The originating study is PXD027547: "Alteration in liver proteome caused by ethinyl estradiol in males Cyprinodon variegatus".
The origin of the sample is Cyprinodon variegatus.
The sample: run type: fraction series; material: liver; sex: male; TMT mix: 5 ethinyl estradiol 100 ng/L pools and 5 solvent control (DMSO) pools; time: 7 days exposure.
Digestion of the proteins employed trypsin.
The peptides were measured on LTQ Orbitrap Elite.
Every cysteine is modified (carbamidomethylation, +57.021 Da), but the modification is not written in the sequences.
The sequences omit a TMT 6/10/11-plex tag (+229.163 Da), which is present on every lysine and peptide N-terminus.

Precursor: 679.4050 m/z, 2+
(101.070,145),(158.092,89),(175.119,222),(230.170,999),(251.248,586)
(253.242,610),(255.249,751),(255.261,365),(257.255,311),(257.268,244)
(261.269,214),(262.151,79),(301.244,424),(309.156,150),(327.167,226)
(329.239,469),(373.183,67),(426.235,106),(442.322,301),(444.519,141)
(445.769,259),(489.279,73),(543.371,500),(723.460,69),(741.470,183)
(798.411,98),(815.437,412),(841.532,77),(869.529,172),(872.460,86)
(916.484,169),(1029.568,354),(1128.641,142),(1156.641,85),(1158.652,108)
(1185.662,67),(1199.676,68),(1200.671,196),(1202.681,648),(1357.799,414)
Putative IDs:
  VLTPTQVQSR (very high)
Modifications: only the fixed ones
Elemental formula: C56[13C]4H105N16[15N]O18
Matched intensity: 54%
Bond coverage: 7 of 9
Source protein: Phosphatidylethanolamine binding protein 1 (A0A3Q2D9X0)
Taxon: Cyprinodon variegatus
Precursor neutral mass: 1356.795 Da
Fragment assignments:
(101.070,145) <immonium Q>,(158.092,89) <y1-NH3>,(175.119,222) <y1>,(230.170,999) <cleaved tag>,(251.248,586) <n/a>
(253.242,610) <n/a>,(255.249,751) <n/a>,(255.261,365) <n/a>,(257.255,311) <n/a>,(257.268,244) <n/a>
(261.269,214) <n/a>,(262.151,79) <y2>,(301.244,424) <a1>,(309.156,150) <internal PTQ-H2O>,(327.167,226) <internal PTQ>
(329.239,469) <b1>,(373.183,67) <y3-NH3>,(426.235,106) <internal PTQV>,(442.322,301) <b2>,(444.519,141) <n/a>
(445.769,259) <n/a>,(489.279,73) <y4>,(543.371,500) <b3>,(723.460,69) <b5-H2O>,(741.470,183) <b5>
(798.411,98) <y7-NH3>,(815.437,412) <y7>,(841.532,77) <a6>,(869.529,172) <b6>,(872.460,86) <n/a>
(916.484,169) <y8>,(1029.568,354) <y9>,(1128.641,142) <n/a>,(1156.641,85) <n/a>,(1158.652,108) <n/a>
(1185.662,67) <n/a>,(1199.676,68) <n/a>,(1200.671,196) <n/a>,(1202.681,648) <n/a>,(1357.799,414) <prec>